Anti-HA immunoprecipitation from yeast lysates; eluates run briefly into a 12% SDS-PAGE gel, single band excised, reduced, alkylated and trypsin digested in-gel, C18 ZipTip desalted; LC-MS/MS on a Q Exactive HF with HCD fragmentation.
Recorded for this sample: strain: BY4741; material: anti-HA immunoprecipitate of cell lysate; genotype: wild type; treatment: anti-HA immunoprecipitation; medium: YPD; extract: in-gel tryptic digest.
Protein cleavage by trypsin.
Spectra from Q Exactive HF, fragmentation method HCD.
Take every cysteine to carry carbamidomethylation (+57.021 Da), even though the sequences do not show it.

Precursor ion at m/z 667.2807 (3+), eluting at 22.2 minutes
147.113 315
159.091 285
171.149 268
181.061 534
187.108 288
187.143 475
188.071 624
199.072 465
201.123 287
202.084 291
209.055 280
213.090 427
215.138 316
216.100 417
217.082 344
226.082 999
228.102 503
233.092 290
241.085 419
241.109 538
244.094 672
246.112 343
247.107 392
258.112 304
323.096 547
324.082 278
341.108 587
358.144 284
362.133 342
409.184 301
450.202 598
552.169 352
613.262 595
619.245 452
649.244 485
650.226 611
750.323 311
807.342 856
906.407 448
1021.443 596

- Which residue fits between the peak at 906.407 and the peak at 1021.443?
  Here the gap is 115.036, a match for aspartate (D) with its residue mass of 115.027.

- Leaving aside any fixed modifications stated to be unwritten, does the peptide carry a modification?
  Yep: methylation on E15.

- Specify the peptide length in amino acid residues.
  It contains 16 residues.

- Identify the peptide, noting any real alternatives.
  ENDQYDTLDVGHYCE[+14.0157]K, probability 90%

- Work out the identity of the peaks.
  147.11 → y1
216.10 → a2
226.08 → b2-H2O
244.09 → b2
341.11 → b3-H2O
409.18 → internal DVGH
450.20 → y3
613.26 → y4
750.32 → y5
807.34 → y6
906.41 → y7
1021.44 → y8

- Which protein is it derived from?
  Clathrin heavy chain (CHC1, P22137), residues 902 to 917.

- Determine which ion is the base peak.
  m/z 226.082 is b2-H2O: the first 2 residues (EN), charge 1+ after loss of water.

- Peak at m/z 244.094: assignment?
  Ion: b2. m/z: 244.094. Corresponds to the first 2 residues (EN), charge 1+.

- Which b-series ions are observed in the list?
  b2.